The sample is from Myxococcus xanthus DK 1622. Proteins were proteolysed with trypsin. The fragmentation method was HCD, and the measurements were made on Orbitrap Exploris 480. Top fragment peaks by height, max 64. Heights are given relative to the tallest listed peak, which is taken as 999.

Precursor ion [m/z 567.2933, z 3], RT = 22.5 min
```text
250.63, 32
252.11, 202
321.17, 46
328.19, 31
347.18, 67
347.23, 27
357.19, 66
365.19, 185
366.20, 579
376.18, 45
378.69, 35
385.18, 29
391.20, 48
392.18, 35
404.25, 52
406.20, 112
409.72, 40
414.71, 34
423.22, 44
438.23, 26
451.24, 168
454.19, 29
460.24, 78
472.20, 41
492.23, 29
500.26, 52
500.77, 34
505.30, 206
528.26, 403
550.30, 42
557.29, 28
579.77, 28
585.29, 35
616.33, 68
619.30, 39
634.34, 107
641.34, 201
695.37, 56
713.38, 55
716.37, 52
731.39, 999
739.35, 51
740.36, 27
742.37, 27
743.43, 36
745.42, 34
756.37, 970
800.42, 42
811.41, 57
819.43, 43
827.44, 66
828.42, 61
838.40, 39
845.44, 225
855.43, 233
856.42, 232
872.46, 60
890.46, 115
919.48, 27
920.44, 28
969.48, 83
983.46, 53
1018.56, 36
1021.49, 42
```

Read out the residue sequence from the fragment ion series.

The neutral mass calculated from the precursor m/z 567.2933 and charge 3+ is 1698.858 Da.

From the C-terminus, the y series, with water plus one proton (19.018) as its origin:
y ion 347.23: +328.21 = a gap, left open
y ion 404.25: +57.02 = G
y ion 505.30: +101.05 = T
y ion 634.34: +129.04 = E
y ion 731.39: +97.05 = P
y ion 845.44: +114.05 = N
Difference between MH+ and the last y ion: 854.43 = a gap, left open

Start at 1.007 (a proton) and follow the b series from the N-terminus:
b2 252.11: +251.10 = a gap that could be H + N
b3 365.19: +113.08 = L/I
b4 528.26: +163.07 = Y
b5 641.34: +113.08 = L/I
b6 756.37: +115.03 = D
b7 855.43: +99.06 = V
b8 969.48: +114.05 = N

That gives <251.10>LYLDVNPETG<328.21>; these steps do not settle the rest. Any L could be I.

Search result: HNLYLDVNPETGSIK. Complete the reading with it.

HN weighs 251.102, for the gap of 251.10.
SIK weighs 328.211, for the gap of 328.21.
Peptide mass: 1698.858 Da (calculated).

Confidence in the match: 99%
Fragment matches: y3 347.23, y4 404.25, y5 505.30, y6 634.34, y7 731.39, y7²⁺ 366.20, y8 845.44, y8²⁺ 423.22, b2 252.11, b3 365.19, b4 528.26, b5 641.34, b5²⁺ 321.17, b6 756.37, b6²⁺ 378.69, b7 855.43, b8 969.48, y6-H2O 616.33, y7-H2O 713.38, y7-H2O²⁺ 357.19, y8-NH3²⁺ 414.71, y13-NH3²⁺ 716.37, b3-H2O 347.18, b6-NH3 739.35, a4 500.26, a7 827.44, int(NLY) 391.20, int(YLD) 392.18, int(PETGS) 472.20, int(PETGSI) 585.29